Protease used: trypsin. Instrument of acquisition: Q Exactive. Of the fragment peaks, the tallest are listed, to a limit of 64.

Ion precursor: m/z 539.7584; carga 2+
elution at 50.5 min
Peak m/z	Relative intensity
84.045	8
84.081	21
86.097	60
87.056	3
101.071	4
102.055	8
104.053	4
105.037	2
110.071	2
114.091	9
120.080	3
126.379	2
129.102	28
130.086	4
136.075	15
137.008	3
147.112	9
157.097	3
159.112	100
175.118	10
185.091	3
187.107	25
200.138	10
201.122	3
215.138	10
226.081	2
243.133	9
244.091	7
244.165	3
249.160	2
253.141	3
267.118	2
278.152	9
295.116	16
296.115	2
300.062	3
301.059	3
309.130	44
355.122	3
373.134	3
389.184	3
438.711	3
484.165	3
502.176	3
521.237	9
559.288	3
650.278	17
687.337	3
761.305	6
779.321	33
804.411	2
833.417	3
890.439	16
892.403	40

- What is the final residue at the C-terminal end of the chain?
  It is lysine (K).

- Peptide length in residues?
  9 residues.

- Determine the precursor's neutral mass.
  Subtract 1.00728 from the m/z and multiply the result by 2: 1077.502 Da.

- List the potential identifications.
  1. SVIEENEMK, 99%

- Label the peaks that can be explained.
  m/z 147.112: y1+
m/z 278.152: y2+
m/z 521.237: y4+
m/z 650.278: y5+
m/z 779.321: y6+
m/z 892.403: y7+
m/z 187.107: b2+
m/z 129.102: y1-H2O+
m/z 130.086: y1-NH3+
m/z 389.184: y3-H2O+
m/z 761.305: y6-H2O+
m/z 159.112: a2+
m/z 215.138: int. IE-CO
m/z 226.081: int. EN-H2O
m/z 243.133: int. IE
m/z 244.091: int. EN
m/z 355.122: int. EEN-H2O
m/z 373.134: int. EEN
m/z 502.176: int. EENE
m/z 84.045: Imm-E-H2O
m/z 84.081: Imm-K-NH3
m/z 86.097: Imm-L/I
m/z 87.056: Imm-N
m/z 102.055: Imm-E
m/z 104.053: Imm-M